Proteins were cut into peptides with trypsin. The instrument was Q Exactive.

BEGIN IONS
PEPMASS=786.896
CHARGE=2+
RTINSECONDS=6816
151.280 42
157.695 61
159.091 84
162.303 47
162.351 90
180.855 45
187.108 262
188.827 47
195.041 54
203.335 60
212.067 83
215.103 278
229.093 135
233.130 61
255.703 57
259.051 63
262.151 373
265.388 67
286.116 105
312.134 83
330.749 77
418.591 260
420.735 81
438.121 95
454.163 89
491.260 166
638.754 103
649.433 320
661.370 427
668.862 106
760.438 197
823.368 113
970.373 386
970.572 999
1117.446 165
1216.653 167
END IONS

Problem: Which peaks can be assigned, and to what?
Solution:
491.260	y(4)
661.370	y(6) +GL
760.438	y(7) +V
970.572	y(9) +PI
1216.653	y(11) +DM
229.093	b(2) +NN
286.116	b(3) +G
212.067	b(2)-NH3
454.163	b(5)-H2O
159.091	immonium W

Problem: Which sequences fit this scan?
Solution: NNGADMPIVGLGTWK (99%)